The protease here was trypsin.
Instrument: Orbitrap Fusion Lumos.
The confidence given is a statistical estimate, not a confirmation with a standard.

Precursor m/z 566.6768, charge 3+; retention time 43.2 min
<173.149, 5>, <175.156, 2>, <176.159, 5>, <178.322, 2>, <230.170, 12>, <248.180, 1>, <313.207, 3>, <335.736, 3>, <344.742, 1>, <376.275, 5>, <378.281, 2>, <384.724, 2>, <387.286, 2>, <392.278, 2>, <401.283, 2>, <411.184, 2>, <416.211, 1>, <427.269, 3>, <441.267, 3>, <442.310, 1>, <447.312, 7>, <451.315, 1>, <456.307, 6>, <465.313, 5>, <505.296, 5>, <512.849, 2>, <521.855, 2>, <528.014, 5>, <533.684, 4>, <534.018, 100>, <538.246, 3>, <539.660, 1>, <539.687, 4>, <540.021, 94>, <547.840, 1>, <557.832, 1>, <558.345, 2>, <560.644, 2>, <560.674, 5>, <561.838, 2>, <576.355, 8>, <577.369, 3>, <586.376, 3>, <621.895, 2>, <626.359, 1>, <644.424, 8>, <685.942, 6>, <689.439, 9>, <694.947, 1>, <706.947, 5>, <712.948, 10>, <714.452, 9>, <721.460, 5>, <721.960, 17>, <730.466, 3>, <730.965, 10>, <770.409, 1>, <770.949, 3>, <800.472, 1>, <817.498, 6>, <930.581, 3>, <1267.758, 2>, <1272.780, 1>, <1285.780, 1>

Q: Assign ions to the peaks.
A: {"cleaved tag": 230.170, "b2-H3PO4^2+": 335.736, "y1": 376.275, "b2^2+": 384.724, "b3-H3PO4^2+": 392.278, "b1": 411.184, "b3^2+": 441.267, "y2": 447.312, "b4-H3PO4^2+": 456.307, "b4^2+": 505.296, "b5-H3PO4^2+": 512.849, "parent-H3PO4^3+": 534.018, "y3-H2O": 558.345, "parent-H2O^3+": 560.674, "b5^2+": 561.838, "y3": 576.355, "b6-H3PO4^2+": 577.369, "b6^2+": 626.359, "y7^2+": 644.424, "y4": 689.439, "y5-NH3": 800.472, "y5": 817.498, "y6": 930.581}

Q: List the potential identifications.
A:
* [TMT6plex]-T[Phospho]K[TMT6plex]IQLEAK[TMT6plex], confident

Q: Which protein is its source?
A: Myosin-2 (Myh2, G3UW82), residues 918 to 925 (other genes whose proteins hold it: 2).